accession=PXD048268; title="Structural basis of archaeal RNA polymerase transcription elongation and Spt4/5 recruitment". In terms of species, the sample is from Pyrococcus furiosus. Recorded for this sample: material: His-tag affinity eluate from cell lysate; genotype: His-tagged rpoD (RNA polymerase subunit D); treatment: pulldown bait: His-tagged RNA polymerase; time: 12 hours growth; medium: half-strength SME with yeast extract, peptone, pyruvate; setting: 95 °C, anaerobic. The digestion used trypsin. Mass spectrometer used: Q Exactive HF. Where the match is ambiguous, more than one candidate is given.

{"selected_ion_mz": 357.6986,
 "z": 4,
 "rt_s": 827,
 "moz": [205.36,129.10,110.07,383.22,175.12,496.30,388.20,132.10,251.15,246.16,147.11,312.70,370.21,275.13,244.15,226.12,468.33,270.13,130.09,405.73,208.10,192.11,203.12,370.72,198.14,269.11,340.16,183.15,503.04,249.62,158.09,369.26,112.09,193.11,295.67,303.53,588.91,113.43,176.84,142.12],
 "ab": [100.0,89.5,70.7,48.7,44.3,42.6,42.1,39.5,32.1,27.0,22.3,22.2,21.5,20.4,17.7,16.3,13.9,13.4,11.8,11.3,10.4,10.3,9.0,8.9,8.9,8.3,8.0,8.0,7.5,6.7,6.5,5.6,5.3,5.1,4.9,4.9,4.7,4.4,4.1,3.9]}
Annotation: {"y1+": 175.12, "y2+": 246.16, "y3+": 383.22, "y3++": 192.11, "y4+": 496.30, "y5++": 312.70, "y6++": 370.21, "y7++": 405.73, "b2+": 251.15, "y1-NH3+": 158.09, "HM internal": 269.11, "HH internal": 275.13, "Imm-H": 110.07, "Imm-R-NH3": 112.09}
Rank 1: LHHMVADKIHAR, high, 99%
Mods: none | Monoisotopic mass: 1426.7616 Da | Backbone bonds with an ion: 8 of 11 | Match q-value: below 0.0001 | Species: Pyrococcus furiosus | Measured neutral mass: 1426.765 Da | Stretches of unproven order: L1-H2, H3-V5